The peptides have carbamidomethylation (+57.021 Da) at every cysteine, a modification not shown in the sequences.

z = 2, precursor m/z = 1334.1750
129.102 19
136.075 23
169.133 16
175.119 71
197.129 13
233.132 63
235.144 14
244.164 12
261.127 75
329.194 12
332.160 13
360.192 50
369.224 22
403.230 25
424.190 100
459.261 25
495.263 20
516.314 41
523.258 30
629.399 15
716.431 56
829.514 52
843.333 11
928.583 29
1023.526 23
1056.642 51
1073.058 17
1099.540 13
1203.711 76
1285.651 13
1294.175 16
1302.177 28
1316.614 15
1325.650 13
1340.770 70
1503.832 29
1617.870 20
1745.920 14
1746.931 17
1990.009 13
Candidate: M[+15.9949]IYVVGNEQNYHFQVLSILLDR
Posterior probability: 0.90
Mods: oxidation on M1
Elemental formula: C121H187N31O35S
Bonds covered: 17 of 21
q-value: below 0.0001
Precursor neutral mass: 2666.335 Da
Peak identities:
ion	m/z
imm(Y)	136.075
y1	175.119
b2-CH4SO	197.129
a2	233.132
b2	261.127
b3-CH4SO	360.192
y3	403.230
b3	424.190
b4-CH4SO	459.261
a4	495.263
y4	516.314
b4	523.258
y5	629.399
y6	716.431
y7	829.514
y8	928.583
y17++	1023.526
y9	1056.642
y18++	1073.058
y10	1203.711
parent-CH4SO++	1302.177
y11	1340.770
y12	1503.832
y13	1617.870
y14	1745.920
y14 13C	1746.931

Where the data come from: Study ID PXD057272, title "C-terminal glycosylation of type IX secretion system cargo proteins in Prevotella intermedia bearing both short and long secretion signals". organism=Prevotella intermedia ATCC 25611 = DSM 20706. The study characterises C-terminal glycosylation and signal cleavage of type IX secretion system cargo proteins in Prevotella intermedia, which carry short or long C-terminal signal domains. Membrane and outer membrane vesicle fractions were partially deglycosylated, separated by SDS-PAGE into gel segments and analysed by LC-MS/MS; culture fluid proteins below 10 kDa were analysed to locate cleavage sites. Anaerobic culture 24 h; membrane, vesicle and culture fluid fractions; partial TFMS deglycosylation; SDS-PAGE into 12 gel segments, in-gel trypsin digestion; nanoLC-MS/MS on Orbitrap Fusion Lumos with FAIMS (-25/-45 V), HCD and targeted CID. Conditions of this sample: strain: ATCC 25611; medium: brain-heart infusion and tryptic soy broth with hemin, vitamin K and cysteine; time: 24 h growth. Cleavage enzyme: trypsin. Data acquired on Orbitrap Fusion Lumos.